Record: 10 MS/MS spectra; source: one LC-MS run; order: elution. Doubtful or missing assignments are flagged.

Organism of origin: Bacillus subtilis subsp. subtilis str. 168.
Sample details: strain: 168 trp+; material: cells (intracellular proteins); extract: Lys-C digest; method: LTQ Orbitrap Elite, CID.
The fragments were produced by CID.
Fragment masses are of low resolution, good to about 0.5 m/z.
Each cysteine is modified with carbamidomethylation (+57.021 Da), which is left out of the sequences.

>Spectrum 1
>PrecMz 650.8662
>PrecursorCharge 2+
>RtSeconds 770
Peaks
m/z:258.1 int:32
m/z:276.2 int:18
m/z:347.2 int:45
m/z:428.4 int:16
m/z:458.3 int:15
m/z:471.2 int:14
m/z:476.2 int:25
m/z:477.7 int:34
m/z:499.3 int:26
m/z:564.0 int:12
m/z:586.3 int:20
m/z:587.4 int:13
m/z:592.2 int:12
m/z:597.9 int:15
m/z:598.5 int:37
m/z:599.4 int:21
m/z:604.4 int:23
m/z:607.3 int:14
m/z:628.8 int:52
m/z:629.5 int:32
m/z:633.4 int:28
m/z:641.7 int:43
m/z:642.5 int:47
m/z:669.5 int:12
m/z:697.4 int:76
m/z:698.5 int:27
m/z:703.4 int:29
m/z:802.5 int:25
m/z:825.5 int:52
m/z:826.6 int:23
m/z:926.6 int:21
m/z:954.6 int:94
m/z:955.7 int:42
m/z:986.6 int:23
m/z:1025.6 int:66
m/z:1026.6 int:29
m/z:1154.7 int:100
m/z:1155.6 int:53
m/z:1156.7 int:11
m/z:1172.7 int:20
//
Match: TGRAIVVQEAQ(deam)K [98%]
Monoisotopic mass: 1299.7147 Da
Mass error: +2.4 ppm
Explained intensity: 74%
Residues the ladder does not order: T1-R3, A4-I5
Labelled peaks:
258.1: y2-H2O
276.2: y2
347.2: y3
458.3: y4-H2O or y8^2
476.2: y4
499.3: b5
586.3: y5-H2O
598.5: b6
604.4: y5
641.7: parent-H2O^2
669.5: a7
697.4: b7
698.5: b7+i
703.4: y6
802.5: y7
825.5: b8
826.6: b8+i
926.6: a9
954.6: b9
955.7: b9+i
986.6: y9
1025.6: b10
1026.6: b10+i
1154.7: b11
1155.6: b11+i

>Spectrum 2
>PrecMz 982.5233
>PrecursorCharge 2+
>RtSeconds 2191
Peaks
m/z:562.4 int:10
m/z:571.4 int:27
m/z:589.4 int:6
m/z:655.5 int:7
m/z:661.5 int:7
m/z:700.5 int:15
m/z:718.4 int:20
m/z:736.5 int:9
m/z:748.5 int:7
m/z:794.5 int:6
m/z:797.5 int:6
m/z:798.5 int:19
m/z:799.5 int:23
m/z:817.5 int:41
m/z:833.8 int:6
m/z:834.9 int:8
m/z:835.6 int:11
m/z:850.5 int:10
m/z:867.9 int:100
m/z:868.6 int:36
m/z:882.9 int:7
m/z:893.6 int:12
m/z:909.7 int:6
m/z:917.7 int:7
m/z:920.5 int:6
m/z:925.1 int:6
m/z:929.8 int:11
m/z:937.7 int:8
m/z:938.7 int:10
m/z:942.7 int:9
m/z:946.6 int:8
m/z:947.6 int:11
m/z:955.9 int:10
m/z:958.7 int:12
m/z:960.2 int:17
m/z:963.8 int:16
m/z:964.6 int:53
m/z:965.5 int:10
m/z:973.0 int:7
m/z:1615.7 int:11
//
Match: IDGRAGGEFTPLSVSGASLK via the M+2 peak [80%]
Labelled peaks:
562.4: y6
661.5: y7
748.5: y8
867.9: y18^2
925.1: y19^2
958.7: y10
1615.7: b17

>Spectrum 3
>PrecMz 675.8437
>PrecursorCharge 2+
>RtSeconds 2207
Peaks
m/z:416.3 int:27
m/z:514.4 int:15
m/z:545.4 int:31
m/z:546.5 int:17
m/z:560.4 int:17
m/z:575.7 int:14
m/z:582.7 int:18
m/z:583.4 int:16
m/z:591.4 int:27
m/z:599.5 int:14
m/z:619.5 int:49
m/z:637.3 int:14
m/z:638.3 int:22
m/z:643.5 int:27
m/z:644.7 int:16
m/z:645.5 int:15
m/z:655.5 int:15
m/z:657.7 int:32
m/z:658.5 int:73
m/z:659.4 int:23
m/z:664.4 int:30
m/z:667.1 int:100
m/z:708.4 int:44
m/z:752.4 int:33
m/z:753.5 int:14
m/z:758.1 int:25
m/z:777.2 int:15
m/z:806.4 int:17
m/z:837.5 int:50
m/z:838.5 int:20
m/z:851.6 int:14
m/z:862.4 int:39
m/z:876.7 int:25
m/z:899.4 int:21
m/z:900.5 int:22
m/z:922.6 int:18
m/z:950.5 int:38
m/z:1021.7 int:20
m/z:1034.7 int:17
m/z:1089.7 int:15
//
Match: AEEALEYGLIDK [99%]
Monoisotopic mass: 1349.6715 Da
Mass error: +1.0 ppm
Explained intensity: 36%
Residues the ladder does not order: A1-E3, G8-I10, D11-K12
Labelled peaks:
514.4: b5
545.4: y5
643.5: b6
667.1: parent-H2O^2
708.4: y6
806.4: b7
837.5: y7
838.5: y7+i
950.5: y8
1021.7: y9
1089.7: b10

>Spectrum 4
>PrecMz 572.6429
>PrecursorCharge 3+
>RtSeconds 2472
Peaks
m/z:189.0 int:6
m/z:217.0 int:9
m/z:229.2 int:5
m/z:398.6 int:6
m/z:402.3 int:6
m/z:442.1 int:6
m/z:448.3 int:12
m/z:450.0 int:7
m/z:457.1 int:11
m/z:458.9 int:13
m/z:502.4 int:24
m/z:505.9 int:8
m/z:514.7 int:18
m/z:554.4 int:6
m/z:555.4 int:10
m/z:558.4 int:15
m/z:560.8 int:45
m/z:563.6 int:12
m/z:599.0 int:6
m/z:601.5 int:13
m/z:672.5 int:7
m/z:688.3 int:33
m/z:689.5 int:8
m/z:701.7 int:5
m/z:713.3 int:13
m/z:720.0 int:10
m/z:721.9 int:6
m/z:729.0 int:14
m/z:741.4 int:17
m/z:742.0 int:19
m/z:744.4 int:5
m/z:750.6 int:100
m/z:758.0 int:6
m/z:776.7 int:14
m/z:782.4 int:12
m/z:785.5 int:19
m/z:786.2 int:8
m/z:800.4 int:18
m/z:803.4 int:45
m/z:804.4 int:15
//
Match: DTGN(deam)KPVSLDSVELIK [95%]
Monoisotopic mass: 1714.8989 Da
Mass error: +4.6 ppm
Explained intensity: 74%
Residues the ladder does not order: D1-T2, N4-V7, V12-E13, I15-K16
Labelled peaks:
189.0: a2
217.0: b2
402.3: y7^2
448.3: b9-H2O^2
457.1: b9^2
458.9: y8^2
502.4: y4 or y9^2
505.9: b10-H2O^2
514.7: b10^2
558.4: b11^2
601.5: y5
672.5: b13^2
688.3: y6
689.5: y6+i
713.3: b7
720.0: b14-H2O^2
721.9: y13^2
729.0: b14^2
741.4: y14-H2O^2
750.6: y14^2
782.4: b8-H2O
785.5: b15^2 or y7-H2O
800.4: b8
803.4: y7
804.4: y7+i

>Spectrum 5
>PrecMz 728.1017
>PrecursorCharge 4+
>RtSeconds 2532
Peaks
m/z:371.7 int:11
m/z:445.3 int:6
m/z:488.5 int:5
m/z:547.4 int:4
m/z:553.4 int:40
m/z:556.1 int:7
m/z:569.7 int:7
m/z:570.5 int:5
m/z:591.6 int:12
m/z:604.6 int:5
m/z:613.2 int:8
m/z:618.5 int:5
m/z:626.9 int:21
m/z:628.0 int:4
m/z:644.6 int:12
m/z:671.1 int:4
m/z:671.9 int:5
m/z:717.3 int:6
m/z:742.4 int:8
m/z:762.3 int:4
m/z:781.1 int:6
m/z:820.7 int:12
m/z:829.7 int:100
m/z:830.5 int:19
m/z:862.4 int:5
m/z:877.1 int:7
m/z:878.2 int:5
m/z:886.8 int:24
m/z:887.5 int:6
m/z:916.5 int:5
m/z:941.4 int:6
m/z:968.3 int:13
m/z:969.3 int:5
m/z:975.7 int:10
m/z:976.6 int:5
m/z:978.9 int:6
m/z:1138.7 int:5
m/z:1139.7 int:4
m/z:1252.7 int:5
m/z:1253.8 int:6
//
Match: VARFICDIYNPDGTPFEGDPRN(deam)NLK [45%]; else VARFICDIYNPDGTPFEGDPRNN(deam)LK [40%]
Localization is not certain.
Labelled peaks, assuming the first:
371.7: y6^2
488.5: b8^2
553.4: y15^3
591.6: y16^3
626.9: b10^2
644.6: y11^2
742.4: y6
781.1: y14^2
820.7: y15-H2O^2
829.7: y15^2
862.4: b7
886.8: y16^2
968.3: y17^2
975.7: b8
976.6: b8+i
1138.7: b9
1139.7: b9+i
1252.7: b10

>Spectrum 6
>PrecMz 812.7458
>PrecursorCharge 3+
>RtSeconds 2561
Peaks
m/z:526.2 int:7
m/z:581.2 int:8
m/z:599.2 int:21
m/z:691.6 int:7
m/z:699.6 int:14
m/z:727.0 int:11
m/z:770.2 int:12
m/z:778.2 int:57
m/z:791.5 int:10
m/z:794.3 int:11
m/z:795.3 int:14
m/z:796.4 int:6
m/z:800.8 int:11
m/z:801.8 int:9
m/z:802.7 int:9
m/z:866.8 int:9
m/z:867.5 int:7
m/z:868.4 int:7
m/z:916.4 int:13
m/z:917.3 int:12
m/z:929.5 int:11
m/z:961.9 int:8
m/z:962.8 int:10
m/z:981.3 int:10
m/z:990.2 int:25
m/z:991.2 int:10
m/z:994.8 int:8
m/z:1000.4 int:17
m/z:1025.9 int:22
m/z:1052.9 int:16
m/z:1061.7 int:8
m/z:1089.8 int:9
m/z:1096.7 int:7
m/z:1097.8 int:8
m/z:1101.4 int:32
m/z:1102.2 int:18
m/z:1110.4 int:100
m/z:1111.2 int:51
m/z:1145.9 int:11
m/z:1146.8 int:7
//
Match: EEQAFVEGRVTTLENMIRN(deam)AK [60%]; else EEQAFVEGRVTTLEN(deam)MIRNAK [20%]; else EEQAFVEGR(cit)VTTLENMIRNAK [5%]
Localization is not certain.
Labelled peaks, assuming the first:
727.0: y19^3
795.3: b14^2
866.8: y15^2
916.4: y16^2
981.3: y17-H2O^2
990.2: y17^2
1025.9: y18^2
1052.9: b18^2
1089.8: y19^2 or y9
1101.4: b19-H2O^2
1110.4: b19^2

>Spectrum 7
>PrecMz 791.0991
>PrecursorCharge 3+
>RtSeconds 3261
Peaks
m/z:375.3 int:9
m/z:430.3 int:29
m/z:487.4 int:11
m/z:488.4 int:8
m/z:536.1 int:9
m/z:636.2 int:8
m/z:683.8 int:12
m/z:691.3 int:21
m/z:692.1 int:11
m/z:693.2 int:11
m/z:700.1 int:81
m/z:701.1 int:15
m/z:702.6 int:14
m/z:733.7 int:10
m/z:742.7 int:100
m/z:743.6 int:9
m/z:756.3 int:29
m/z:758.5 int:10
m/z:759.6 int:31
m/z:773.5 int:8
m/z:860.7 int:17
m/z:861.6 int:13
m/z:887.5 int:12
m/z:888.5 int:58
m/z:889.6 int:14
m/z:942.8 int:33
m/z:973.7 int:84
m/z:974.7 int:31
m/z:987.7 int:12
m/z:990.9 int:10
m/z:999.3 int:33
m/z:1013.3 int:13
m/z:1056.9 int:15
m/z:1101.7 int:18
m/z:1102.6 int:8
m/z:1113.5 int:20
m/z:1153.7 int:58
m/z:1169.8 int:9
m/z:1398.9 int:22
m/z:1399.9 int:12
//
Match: RGVEFLTGLPVTNVEGN(deam)VIDLK [75%]; else RGVEFLTGLPVTN(deam)VEGNVIDLK [10%]
Localization is not certain.
Labelled peaks, assuming the first:
375.3: y3
487.4: b9^2
536.1: b10^2
636.2: b12^2
693.2: b13^2
700.1: y13^2
702.6: y6 or b6
733.7: b14-H2O^2
742.7: b14^2
759.6: y7
860.7: b8
888.5: y8
889.6: y8+i
942.8: b18^2
973.7: b9
974.7: b9+i
987.7: y9
999.3: b19^2
1056.9: b20^2
1101.7: y10
1102.6: y10+i
1113.5: b21^2
1169.8: b11
1398.9: y13
1399.9: y13+i

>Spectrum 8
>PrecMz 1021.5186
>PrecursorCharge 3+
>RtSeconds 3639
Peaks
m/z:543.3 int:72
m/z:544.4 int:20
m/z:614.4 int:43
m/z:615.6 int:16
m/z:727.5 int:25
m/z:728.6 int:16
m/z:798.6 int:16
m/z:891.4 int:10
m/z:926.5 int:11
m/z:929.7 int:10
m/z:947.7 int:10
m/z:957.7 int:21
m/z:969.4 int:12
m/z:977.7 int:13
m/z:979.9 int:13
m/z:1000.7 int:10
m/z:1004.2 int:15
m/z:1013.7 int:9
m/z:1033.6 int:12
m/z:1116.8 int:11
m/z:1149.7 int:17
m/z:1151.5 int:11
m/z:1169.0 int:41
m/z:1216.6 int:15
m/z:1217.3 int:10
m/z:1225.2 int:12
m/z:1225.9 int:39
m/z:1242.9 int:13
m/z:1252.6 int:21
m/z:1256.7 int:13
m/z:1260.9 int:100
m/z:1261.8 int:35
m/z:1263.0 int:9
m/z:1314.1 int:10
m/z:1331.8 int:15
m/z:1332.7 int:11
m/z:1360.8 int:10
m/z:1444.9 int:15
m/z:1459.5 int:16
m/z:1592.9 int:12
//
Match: EASPESFEGVNIALFSAGGSVSQALAPEAVK [90%]
Monoisotopic mass: 3061.5244 Da
Mass error: +3.1 ppm
Explained intensity: 55%
Residues the ladder does not order: E1-V10, N11-A13, F15-G18, G19-V21, P27-K31
Labelled peaks:
543.3: y5
544.4: y5+i
614.4: y6
615.6: y6+i
727.5: y7
798.6: y8
926.5: y9
1013.7: y10
1033.6: b10
1169.0: b24^2
1225.2: b25^2
1256.7: y13
1260.9: b26^2
1331.8: b13
1332.7: b13+i
1444.9: b14

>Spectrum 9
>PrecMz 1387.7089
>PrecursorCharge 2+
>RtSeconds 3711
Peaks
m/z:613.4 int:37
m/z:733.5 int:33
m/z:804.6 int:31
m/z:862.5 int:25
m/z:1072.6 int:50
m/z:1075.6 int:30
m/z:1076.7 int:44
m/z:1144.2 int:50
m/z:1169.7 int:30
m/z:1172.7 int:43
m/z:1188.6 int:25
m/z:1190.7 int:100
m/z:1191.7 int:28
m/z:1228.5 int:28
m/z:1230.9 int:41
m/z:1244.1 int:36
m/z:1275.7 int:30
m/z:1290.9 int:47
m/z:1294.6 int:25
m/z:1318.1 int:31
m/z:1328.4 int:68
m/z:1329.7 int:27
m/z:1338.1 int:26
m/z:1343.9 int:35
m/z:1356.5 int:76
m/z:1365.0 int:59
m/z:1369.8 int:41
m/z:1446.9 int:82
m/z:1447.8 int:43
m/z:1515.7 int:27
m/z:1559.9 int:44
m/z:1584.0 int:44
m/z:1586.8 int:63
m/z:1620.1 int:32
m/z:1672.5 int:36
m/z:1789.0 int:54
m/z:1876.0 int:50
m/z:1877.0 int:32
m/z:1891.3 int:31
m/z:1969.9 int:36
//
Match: ALFALDAPVSGGDIGAQN(deam)GTLAIMVGGEK via the M+1 peak [80%]
Labelled peaks:
613.4: b6-H2O
733.5: y7
804.6: y8
1075.6: y11
1172.7: y12-H2O
1190.7: y12
1191.7: y12+i
1446.9: y15
1447.8: y15+i
1559.9: y16
1584.0: b17
1789.0: y19
1876.0: y20
1877.0: y20+i

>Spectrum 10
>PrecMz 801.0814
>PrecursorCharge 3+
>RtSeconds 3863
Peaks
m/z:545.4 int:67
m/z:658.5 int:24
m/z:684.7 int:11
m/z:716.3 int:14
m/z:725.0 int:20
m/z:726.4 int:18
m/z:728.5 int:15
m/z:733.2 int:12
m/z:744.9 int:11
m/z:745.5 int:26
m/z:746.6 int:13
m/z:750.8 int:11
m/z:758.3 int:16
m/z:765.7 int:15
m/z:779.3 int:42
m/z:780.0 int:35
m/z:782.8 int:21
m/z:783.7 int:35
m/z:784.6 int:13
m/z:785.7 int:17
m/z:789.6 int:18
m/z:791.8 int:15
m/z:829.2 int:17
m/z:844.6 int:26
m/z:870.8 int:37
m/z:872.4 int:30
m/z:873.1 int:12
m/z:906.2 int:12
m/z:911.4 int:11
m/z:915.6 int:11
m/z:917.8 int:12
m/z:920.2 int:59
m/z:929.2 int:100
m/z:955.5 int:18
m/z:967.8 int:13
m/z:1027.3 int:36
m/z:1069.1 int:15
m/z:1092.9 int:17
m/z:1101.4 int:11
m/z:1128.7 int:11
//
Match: RMADPTIVEEVMNAVSIPVMAK [90%]
Monoisotopic mass: 2400.2215 Da
Mass error: +0.4 ppm
Explained intensity: 53%
Residues the ladder does not order: R1-N13, P18-V19, A21-K22
Labelled peaks:
545.4: y5
658.5: y6
728.5: y7-NH3
745.5: y7
746.6: y7+i
779.3: b14^2
829.2: b15^2
844.6: y8
872.4: b16^2
915.6: y9
920.2: b17-H2O^2
929.2: b17^2
1027.3: b19^2
1092.9: b20^2